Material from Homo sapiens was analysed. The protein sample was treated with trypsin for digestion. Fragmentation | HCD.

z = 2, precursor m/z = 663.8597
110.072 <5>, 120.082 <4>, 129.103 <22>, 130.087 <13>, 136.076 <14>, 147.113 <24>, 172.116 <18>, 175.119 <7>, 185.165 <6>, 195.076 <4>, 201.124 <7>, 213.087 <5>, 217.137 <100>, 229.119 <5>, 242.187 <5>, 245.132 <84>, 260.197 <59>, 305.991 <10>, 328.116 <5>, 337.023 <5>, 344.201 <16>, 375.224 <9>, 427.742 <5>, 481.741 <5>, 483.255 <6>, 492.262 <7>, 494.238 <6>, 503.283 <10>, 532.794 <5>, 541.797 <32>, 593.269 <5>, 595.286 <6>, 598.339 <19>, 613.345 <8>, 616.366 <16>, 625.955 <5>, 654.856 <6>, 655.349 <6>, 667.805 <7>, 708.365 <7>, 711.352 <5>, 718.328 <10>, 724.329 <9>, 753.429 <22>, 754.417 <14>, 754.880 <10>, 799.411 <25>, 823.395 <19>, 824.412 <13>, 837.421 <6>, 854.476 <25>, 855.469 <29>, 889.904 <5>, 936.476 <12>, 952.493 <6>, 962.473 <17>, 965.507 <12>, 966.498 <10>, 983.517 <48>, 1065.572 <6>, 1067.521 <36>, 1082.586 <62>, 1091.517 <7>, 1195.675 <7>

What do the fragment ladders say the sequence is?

Precursor (2+) at m/z 663.8597: neutral mass 1325.705 Da.

The y-ion series, read from the C-terminus, with a start of 19.018 (water plus a proton):
y1 147.113: +128.095 = K
y2 260.197: +113.084 = L/I
y3 375.224: +115.027 = D
y4 503.283: +128.059 = Q
y5 616.366: +113.083 = L/I
y6 753.429: +137.063 = H
y7 854.476: +101.047 = T
y8 983.517: +129.041 = maybe E
y9 1082.586: +99.069 = V
y10 1195.675: +113.089 = L/I
How far from the last y ion to MH+? 131.04 = M

b series (read from the N-terminus; start 1.007, a proton):
b2 245.132: +244.125 = maybe F + P, or L/I + M; order not shown
b3 344.201: +99.069 = V
b(n) 711.352: +367.151 = a gap, not read here
b(n) 952.493: +241.141 = maybe L/I + Q; order not shown
b(n) 1067.521: +115.028 = D
End of the b ladder to MH+ - H2O: 241.18 = maybe K + L/I; order not shown

These singly charged ions give only part of the sequence: MLV{129.041}THLQDLK. L is written for L/I.

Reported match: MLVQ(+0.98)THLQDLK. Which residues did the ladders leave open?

129.041 = Q(+0.98) (calculated 129.043)
Total: 1325.701 Da calculated, 1325.705 Da from the precursor.

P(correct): 0.99
Marked peaks: 147.11 (y1), 260.20 (y2), 375.22 (y3), 503.28 (y4), 616.37 (y5), 753.43 (y6), 854.48 (y7), 427.74 (y7++), 983.52 (y8), 492.26 (y8++), 1082.59 (y9), 541.80 (y9++), 1195.68 (y10), 598.34 (y10++), 245.13 (b2), 344.20 (b3), 711.35 (b6), 952.49 (b8), 1067.52 (b9), 129.10 (y1-H2O), 130.09 (y1-NH3), 242.19 (y2-H2O), 965.51 (y8-H2O), 966.50 (y8-NH3), 483.26 (y8-H2O++), 532.79 (y9-H2O++), 217.14 (a2), 654.86 (precursor-H2O++), 655.35 (precursor-NH3++), 201.12 (internal VQ(+0.98)-CO), 229.12 (internal VQ(+0.98)), 494.24 (internal HLQD), 110.07 (immonium H)